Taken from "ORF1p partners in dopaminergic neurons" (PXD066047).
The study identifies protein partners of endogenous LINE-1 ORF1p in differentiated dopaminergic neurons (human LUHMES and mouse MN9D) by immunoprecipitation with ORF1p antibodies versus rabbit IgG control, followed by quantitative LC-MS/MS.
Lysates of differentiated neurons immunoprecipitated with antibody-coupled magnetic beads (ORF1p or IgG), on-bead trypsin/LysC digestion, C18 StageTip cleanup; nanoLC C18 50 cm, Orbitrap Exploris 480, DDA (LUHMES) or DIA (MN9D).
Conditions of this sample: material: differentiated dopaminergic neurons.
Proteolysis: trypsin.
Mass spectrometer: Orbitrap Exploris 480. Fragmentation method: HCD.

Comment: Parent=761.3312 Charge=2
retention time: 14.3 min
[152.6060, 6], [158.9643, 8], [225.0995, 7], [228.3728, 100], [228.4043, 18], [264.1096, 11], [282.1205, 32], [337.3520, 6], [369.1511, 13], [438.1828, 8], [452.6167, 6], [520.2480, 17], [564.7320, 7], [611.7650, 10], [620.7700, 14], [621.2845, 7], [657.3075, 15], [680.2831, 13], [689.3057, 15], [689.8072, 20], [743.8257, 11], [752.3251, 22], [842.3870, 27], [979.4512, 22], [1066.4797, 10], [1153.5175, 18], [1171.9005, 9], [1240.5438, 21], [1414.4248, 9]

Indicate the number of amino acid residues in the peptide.
The peptide has 16 residues.

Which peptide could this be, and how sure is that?
SGHSSSHGQHGSGSGR
Probability: 0.99

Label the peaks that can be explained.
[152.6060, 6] [?], [158.9643, 8] [?], [225.0995, 7] [int(HS)], [228.3728, 100] [?], [228.4043, 18] [?], [264.1096, 11] [b(3)-H2O], [282.1205, 32] [b(3)], [337.3520, 6] [?], [369.1511, 13] [b(4)], [438.1828, 8] [?], [452.6167, 6] [?], [520.2480, 17] [y(6)], [564.7320, 7] [b(12)-H2O 2+], [611.7650, 10] [y(13)-H2O 2+], [620.7700, 14] [y(13) 2+], [621.2845, 7] [?], [657.3075, 15] [y(7)], [680.2831, 13] [?], [689.3057, 15] [y(14) 2+], [689.8072, 20] [y(14) 2+ isotope], [743.8257, 11] [?], [752.3251, 22] [precursor-H2O 2+], [842.3870, 27] [y(9)], [979.4512, 22] [y(10)], [1066.4797, 10] [y(11)], [1153.5175, 18] [y(12)], [1171.9005, 9] [?], [1240.5438, 21] [y(13)], [1414.4248, 9] [?]